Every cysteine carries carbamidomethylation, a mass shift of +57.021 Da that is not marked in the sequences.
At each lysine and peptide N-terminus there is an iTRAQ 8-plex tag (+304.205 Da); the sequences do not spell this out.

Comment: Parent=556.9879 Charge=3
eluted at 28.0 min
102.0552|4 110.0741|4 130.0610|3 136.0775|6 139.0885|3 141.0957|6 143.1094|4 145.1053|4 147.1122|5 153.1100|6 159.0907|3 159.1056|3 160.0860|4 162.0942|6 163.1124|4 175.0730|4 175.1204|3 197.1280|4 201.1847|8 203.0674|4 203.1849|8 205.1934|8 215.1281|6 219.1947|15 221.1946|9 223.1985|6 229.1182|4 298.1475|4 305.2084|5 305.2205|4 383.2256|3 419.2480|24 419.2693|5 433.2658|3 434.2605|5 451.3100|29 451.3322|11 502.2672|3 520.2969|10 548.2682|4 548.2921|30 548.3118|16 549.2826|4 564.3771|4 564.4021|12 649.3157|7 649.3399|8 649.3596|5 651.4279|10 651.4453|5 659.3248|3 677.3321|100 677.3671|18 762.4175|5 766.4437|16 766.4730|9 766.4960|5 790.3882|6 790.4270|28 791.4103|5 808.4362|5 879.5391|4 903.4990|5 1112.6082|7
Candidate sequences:
- LQDEVESLK (highly likely, 90%)
Mods: only the fixed ones
Elemental formula: C59[13C]14H125N17[15N]2O24
Matched intensity: 16%
Cleavages seen: 4 of 8
Organism: Felis catus
Peak labels: 102.0552 [E immonium]; 305.2084 [tag ion]; 451.3100 [y1]; 564.4021 [y2]; 651.4279 [y3]; 790.4270 [b4]; 879.5391 [y5]

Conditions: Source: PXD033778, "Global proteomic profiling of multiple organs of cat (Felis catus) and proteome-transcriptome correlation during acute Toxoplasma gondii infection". The sample was prepared from Felis catus. Recorded for this sample: time: 7 days post-infection. Enzyme used for proteolysis: trypsin. The instrument used was TripleTOF 5600.